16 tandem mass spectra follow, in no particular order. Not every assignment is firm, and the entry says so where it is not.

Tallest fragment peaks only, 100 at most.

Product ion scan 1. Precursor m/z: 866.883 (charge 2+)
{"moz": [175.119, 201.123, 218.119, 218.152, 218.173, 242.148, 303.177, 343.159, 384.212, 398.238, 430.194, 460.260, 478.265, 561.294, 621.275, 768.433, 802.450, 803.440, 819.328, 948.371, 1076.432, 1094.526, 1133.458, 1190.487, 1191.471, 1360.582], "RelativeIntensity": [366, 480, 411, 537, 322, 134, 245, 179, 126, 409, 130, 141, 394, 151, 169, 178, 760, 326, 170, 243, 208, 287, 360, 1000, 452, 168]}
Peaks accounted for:
175.119  y1 +R
303.177  y2 +Q
1076.432  y8
1133.458  y9 +G
1190.487  y10 +G
1360.582  y12 +GL
430.194  b5
201.123  a2
Top hit: DLSGGLGGQEEEEEQR (0.90)
PTMs: none
Bonds covered: 7 of 15
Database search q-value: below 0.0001

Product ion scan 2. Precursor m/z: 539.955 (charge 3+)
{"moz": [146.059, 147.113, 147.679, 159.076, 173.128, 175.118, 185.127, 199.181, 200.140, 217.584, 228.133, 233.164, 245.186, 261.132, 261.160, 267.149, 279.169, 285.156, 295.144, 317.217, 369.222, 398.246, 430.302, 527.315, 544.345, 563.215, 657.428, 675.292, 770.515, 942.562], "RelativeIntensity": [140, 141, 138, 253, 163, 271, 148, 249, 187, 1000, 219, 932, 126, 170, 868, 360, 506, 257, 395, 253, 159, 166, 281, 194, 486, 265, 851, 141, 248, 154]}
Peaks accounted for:
147.113  y1 +K
317.217  y3 +GL
430.302  y4 +L
544.345  y5 +N
657.428  y6 +I
770.515  y7 +I
942.562  y9 +GD
159.076  b2 +SA
563.215  b5 +EQM(ox)
527.315  y5-NH3
285.156  int NLG
Top hit: SAEQM(ox)IGDIINLGLK (0.99)
PTMs: oxidation on M5
Bonds covered: 9 of 14
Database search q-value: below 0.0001

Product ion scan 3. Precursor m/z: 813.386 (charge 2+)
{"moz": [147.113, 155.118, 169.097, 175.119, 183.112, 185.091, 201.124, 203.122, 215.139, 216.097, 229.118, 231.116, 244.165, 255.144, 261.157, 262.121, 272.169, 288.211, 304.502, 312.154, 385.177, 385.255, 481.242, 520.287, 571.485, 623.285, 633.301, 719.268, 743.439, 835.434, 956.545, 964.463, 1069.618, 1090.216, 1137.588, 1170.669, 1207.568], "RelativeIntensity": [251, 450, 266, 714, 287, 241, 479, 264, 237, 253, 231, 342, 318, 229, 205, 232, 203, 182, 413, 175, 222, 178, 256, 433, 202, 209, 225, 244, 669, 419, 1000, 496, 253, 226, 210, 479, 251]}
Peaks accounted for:
175.119  y1 +R
520.287  y4 +MTL
835.434  y7 +TVD
964.463  y8 +E
1207.568  y10 +GW
231.116  b2 +VM
203.122  a2
Top hit: VMTSGWETVDMTLR (0.90)
PTMs: none
Bonds covered: 6 of 13
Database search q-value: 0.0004

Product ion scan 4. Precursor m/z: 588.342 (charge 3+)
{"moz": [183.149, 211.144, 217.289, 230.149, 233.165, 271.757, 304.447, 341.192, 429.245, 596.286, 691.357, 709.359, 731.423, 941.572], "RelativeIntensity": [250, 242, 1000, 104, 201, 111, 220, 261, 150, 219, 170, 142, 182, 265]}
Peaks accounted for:
731.423  y6
941.572  y8 +PL
596.286  b5
709.359  b6 +I
230.149  y2-H2O
691.357  b6-H2O
Top hit: M(ox)PLHTIIPLLQELTK (0.90)
PTMs: oxidation on M1
Bonds covered: 4 of 14
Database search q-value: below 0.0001

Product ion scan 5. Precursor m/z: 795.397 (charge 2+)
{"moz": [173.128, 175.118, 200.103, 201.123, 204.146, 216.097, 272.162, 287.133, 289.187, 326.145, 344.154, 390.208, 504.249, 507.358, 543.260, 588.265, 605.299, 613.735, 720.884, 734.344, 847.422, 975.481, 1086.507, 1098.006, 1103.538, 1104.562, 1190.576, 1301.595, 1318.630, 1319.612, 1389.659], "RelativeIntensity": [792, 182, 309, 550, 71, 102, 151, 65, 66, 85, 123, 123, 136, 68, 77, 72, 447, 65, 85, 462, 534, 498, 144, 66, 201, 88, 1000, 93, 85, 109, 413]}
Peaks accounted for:
175.118  y1 +R
390.208  y3 +SQ
504.249  y4 +N
605.299  y5 +T
734.344  y6 +E
847.422  y7 +L
975.481  y8 +Q
1103.538  y9 +Q
1190.576  y10 +S
1318.630  y11 +Q
1389.659  y12 +A
201.123  b2 +TV
272.162  b3 +A
588.265  y5-NH3
1086.507  y9-NH3
543.260  y9-H2O^2
1301.595  y11-NH3
173.128  a2
200.103  int AQ
216.097  int QS
287.133  int AQS
326.145  int QSQ-H2O
344.154  int QSQ
Top hit: TVAQSQQLETNSQR (0.99)
PTMs: none
Bonds covered: 11 of 13
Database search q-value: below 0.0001

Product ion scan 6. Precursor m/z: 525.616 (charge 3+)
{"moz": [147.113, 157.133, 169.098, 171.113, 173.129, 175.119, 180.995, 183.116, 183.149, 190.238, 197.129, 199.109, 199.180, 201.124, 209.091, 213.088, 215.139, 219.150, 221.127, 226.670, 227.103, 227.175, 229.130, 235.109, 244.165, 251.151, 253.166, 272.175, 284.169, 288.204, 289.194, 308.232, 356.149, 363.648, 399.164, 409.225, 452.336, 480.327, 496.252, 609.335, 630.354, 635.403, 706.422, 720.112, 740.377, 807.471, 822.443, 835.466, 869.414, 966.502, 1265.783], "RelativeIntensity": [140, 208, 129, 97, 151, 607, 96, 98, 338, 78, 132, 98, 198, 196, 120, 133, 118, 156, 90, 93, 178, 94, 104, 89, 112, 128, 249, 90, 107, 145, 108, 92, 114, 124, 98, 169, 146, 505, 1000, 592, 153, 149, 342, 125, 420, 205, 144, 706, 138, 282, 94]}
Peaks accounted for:
175.119  y1 +R
409.225  y3 +YA
496.252  y4 +S
609.335  y5 +L
740.377  y6 +M
869.414  y7 +E
480.327  b4
289.194  b5^2 +P
706.422  b6 +E
835.466  b7 +E
966.502  b8 +M
229.130  y2-NH3
253.166  b2-NH3
452.336  a4
807.471  a7
173.129  int LS-CO
199.109  int PE-CO
201.124  int LS
209.091  int PE-H2O
227.103  int PE
235.109  int YA
Top hit: IRPLPEEMLSYAR (0.99)
PTMs: none
Bonds covered: 8 of 12
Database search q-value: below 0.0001

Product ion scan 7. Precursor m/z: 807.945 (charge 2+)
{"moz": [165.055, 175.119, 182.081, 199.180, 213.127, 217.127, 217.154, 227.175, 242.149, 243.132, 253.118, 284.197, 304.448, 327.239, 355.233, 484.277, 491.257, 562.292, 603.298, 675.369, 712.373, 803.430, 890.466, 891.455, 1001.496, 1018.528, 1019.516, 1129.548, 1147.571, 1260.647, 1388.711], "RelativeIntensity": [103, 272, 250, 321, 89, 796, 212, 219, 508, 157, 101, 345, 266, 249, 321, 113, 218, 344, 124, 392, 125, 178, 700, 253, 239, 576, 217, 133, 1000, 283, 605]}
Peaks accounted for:
175.119  y1 +R
491.257  y5
562.292  y6 +A
675.369  y7 +L
803.430  y8 +Q
890.466  y9 +S
1018.528  y10 +Q
1147.571  y11 +E
1260.647  y12 +L
1388.711  y14 +GA
227.175  b2 +LL
284.197  b3 +G
355.233  b4 +A
1001.496  y10-NH3
1129.548  y11-H2O
199.180  a2
327.239  a4
242.149  int QL
243.132  int LE
Top hit: LLGALEQSQLASGATR (0.99)
PTMs: none
Bonds covered: 11 of 15
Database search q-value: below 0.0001

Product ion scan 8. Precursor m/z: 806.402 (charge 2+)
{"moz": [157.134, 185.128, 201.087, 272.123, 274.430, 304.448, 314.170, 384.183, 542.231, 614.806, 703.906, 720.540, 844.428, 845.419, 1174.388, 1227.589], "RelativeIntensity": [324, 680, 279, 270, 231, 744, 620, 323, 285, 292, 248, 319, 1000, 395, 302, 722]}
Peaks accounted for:
844.428  y7
1227.589  y11
185.128  b2 +LA
314.170  b3 +E
157.134  a2
201.087  int AE
272.123  int AEA
Top hit: LAEAPSAQPNQTQEK (0.90)
PTMs: none
Bonds covered: 4 of 14
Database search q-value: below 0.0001

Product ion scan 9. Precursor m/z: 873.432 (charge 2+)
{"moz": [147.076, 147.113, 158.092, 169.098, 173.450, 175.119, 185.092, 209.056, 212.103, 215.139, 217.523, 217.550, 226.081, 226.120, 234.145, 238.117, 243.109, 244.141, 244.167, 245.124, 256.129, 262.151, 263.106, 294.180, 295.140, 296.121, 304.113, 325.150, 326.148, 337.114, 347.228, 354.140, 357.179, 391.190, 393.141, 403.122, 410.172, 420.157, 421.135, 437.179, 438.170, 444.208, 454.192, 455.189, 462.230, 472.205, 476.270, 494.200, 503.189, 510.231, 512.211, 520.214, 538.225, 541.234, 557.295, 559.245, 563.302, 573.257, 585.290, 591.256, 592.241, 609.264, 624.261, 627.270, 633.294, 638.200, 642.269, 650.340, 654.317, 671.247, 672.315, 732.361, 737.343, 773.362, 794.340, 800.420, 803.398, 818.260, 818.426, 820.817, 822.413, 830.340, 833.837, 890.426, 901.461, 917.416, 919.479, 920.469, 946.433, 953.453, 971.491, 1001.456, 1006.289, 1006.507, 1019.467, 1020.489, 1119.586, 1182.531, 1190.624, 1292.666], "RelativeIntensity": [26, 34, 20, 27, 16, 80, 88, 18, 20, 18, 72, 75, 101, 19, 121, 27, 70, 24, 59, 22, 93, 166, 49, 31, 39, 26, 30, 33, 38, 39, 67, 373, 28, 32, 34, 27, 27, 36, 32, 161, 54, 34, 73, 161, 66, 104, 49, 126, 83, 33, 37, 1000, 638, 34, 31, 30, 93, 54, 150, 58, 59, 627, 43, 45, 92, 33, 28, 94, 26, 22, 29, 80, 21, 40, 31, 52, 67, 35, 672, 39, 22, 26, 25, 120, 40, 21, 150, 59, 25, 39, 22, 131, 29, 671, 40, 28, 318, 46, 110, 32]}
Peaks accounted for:
147.113  y1 +K
234.145  y2 +S
347.228  y3 +I
476.270  y4 +E
563.302  y5 +S
650.340  y6 +S
818.426  y8 +PA
919.479  y9 +T
1006.507  y10 +S
1119.586  y11 +I
1190.624  y12 +A
226.081  b2 +(pyro)-QN
354.140  b3 +Q
455.189  b4 +T
627.270  b6 +TA
800.420  y8-H2O
901.461  y9-H2O
209.056  b2-NH3
337.114  b3-NH3
437.179  b4-H2O
538.225  b5-H2O
609.264  b6-H2O
326.148  a3
169.098  int PA
238.117  int PAS-H2O
243.109  int NQ
256.129  int PAS
304.113  int SSE
357.179  int STPA
472.205  int PASSE
585.290  int PASSEI
Top hit: (pyro)-QNQTTAISTPASSEISK (0.99)
PTMs: cyclisation to pyroglutamate on the N-terminus
Bonds covered: 14 of 16
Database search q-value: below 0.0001

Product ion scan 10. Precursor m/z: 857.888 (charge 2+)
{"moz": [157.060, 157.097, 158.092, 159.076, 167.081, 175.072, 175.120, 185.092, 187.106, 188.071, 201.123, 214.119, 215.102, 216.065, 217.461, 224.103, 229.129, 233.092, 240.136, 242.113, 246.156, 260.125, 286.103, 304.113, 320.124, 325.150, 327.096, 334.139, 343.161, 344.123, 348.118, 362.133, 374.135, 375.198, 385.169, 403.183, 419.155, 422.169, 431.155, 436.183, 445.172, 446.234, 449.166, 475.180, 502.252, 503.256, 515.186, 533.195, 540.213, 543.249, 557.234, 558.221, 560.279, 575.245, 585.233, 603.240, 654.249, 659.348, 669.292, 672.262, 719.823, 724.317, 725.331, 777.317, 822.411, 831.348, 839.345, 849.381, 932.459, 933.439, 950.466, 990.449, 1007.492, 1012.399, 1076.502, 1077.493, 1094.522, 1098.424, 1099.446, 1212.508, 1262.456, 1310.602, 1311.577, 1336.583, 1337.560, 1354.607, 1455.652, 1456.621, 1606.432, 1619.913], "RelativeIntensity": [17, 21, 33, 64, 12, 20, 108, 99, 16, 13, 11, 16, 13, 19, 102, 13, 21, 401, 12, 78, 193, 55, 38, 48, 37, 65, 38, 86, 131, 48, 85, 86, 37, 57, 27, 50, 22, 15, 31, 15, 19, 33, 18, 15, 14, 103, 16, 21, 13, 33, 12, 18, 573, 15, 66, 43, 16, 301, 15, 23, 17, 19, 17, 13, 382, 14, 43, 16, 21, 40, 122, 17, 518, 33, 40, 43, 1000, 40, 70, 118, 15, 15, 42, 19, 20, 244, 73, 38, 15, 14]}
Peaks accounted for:
175.120  y1 +R
246.156  y2 +A
560.279  y5 +AQD
849.381  y8 +MAS
1354.607  b12
158.092  y1-NH3
229.129  y2-NH3
543.249  y5-NH3
933.439  b8-CH4SO
1336.583  b12-H2O
1337.560  b12-NH3
669.292  b12-NH3^2
Top hit: RHEAPM(ox)QMASAQDAR (0.75); RHEAPMQM(ox)ASAQDAR (0.10)
The fragments leave the site open.

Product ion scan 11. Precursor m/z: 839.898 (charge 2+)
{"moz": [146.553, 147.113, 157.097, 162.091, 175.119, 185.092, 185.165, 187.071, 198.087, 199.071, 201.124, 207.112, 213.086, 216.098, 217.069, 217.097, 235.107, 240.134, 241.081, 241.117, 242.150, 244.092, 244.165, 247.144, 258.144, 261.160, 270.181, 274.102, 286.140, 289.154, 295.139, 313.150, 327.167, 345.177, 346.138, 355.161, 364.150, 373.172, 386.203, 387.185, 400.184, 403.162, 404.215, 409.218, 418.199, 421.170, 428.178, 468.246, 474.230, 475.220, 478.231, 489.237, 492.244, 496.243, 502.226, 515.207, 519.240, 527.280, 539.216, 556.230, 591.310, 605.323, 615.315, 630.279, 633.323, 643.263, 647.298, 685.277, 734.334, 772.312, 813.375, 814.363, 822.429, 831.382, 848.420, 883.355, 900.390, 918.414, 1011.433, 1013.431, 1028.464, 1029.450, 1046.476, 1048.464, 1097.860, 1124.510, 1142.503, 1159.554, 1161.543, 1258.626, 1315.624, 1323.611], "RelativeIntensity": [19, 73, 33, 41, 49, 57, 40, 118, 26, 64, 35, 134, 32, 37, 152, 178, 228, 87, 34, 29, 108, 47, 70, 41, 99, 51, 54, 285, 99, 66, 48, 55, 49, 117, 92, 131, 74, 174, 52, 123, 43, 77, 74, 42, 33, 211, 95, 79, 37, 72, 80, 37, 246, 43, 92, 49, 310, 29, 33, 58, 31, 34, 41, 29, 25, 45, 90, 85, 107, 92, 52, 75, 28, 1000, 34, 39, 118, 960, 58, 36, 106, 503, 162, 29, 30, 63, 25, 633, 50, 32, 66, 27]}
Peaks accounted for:
147.113  y1 +K
404.215  y3 +QE
519.240  y4 +D
647.298  y5 +Q
734.334  y6 +S
831.382  y7 +P
918.414  y8 +S
1046.476  y9 +Q
1159.554  y10 +L
1258.626  y11 +V
235.107  b2 +FS
364.150  b3 +E
421.170  b4 +G
633.323  b6 +VL
848.420  b8 +QS
258.144  y2-H2O
386.203  y3-H2O
387.185  y3-NH3
813.375  y7-H2O
814.363  y7-NH3
1028.464  y9-H2O
1029.450  y9-NH3
217.097  b2-H2O
346.138  b3-H2O
403.162  b4-H2O
502.226  b5-H2O
615.315  b6-H2O
207.112  a2
157.097  int GV
185.092  int SP
187.071  int EG
198.087  int QS-H2O
216.098  int QS
242.150  int LQ
244.092  int QD
270.181  int GVL
274.102  int SEG
286.140  int EGV
295.139  int QSP-H2O
313.150  int QSP
373.172  int SEGV
400.184  int QSPS
428.178  int PSQD
685.277  int PSQDQE
Top hit: FSEGVLQSPSQDQEK (0.99)
PTMs: none
Bonds covered: 12 of 14
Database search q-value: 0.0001

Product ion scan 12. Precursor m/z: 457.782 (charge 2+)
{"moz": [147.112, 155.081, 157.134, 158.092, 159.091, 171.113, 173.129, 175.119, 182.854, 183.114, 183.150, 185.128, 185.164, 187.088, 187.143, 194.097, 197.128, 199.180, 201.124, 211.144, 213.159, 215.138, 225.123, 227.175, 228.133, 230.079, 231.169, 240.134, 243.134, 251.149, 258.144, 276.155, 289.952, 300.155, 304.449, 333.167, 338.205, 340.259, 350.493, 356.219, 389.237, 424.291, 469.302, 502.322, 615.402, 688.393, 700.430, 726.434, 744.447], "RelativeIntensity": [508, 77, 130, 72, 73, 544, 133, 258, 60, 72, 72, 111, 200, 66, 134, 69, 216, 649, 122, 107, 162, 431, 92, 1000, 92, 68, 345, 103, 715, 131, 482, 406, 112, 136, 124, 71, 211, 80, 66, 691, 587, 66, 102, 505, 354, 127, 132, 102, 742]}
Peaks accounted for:
147.112  y1 +K
276.155  y2 +E
389.237  y3 +L
502.322  y4 +L
615.402  y5 +I
744.447  y6 +E
171.113  b2 +GI
300.155  b3 +E
258.144  y2-H2O
726.434  y6-H2O
338.205  int IEI-H2O
340.259  int ILL
356.219  int IEI
469.302  int IEIL
Top hit: GIEILLEK (0.99)
PTMs: none
Bonds covered: 6 of 7
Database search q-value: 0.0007

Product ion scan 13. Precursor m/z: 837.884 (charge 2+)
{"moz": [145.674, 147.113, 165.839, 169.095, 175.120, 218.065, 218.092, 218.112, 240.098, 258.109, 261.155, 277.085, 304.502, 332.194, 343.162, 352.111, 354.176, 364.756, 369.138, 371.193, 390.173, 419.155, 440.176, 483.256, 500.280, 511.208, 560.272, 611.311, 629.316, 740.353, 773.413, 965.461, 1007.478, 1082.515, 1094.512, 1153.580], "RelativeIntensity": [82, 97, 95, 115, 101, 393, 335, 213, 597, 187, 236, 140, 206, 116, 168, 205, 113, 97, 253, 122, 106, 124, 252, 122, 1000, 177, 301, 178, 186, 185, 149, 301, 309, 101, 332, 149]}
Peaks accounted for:
147.113  y1 +K
261.155  y2 +N
332.194  y3 +A
500.280  y5 +PA
629.316  y6 +E
258.109  b2 +EQ
483.256  y5-NH3
611.311  y6-H2O
740.353  y7-NH3
1153.580  y11-CH4SO
240.098  b2-H2O
369.138  b3-H2O
440.176  b4-H2O
511.208  b5-H2O
169.095  int PA
277.085  int M(ox)E
354.176  int PAAN
371.193  int EIQ
Top hit: EQEAAM(ox)EIQEPAANK (0.90)
PTMs: oxidation on M6
Bonds covered: 6 of 14
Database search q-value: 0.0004

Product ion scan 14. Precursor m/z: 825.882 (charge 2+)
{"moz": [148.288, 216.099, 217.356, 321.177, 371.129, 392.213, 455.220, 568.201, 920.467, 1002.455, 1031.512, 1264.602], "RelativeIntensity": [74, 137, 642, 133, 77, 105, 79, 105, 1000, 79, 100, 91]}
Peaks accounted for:
321.177  y3 +SSK
392.213  y4 +A
920.467  y10
216.099  b2 +TN
1031.512  y11-NH3
Top hit: TNGDSQQPSSSGLASSK (0.90)
PTMs: none
Bonds covered: 4 of 16
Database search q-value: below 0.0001

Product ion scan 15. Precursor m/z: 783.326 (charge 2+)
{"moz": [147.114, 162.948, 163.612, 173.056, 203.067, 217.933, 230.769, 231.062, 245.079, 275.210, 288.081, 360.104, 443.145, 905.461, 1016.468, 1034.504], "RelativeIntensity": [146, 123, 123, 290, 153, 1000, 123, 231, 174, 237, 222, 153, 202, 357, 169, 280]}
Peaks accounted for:
147.114  y1 +K
275.210  y2 +K
905.461  y8
1034.504  y9 +E
173.056  b2 +GD
288.081  b3 +D
360.104  int DDE
Top hit: GDDDEESDEEAVKK (0.90)
PTMs: none
Bonds covered: 6 of 13
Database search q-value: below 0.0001

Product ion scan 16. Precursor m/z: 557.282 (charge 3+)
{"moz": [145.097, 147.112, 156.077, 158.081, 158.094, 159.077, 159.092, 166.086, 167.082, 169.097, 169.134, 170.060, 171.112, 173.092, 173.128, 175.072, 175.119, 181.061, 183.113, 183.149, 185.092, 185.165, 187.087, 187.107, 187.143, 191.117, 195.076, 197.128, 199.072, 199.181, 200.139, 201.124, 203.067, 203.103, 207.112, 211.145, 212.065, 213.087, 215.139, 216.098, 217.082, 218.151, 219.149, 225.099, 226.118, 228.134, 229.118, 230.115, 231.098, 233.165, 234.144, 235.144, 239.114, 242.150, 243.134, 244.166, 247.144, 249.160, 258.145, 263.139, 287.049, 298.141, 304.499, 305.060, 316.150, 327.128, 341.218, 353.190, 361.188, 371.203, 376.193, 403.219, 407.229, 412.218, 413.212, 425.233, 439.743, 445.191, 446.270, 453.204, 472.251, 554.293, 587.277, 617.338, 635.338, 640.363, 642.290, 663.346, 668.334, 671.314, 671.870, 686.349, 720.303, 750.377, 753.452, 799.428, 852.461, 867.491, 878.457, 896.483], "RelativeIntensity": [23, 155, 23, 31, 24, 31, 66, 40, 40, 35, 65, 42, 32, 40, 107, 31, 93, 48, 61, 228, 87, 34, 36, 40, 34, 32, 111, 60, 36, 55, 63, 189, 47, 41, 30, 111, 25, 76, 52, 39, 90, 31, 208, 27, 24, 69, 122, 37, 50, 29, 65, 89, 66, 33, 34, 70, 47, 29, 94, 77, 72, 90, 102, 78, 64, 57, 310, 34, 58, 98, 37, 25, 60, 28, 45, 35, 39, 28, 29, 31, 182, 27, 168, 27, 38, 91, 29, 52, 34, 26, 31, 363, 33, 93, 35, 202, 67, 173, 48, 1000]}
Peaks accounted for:
147.112  y1 +K
234.144  y2 +S
371.203  y3 +H
472.251  y4 +T
587.277  y5 +D
686.349  y6 +V
799.428  y7 +L
896.483  y8 +P
231.098  b2 +ET
353.190  y3-H2O
668.334  y6-H2O
439.743  y8-H2O^2
213.087  b2-H2O
327.128  b3-H2O
203.103  a2
298.141  int LDS-H2O
316.150  int LDS
663.346  int PLVDTH
Top hit: ETNLDSLPLVDTHSK with an M+1 precursor (0.90)
PTMs: none
Bonds covered: 9 of 14

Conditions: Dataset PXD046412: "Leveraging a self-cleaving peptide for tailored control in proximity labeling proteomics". Sample species: Homo sapiens. The protease here was trypsin. Spectra were acquired on Q Exactive HF. Fragment m/z values are singly charged equivalents where a charge could be assigned, and as recorded otherwise.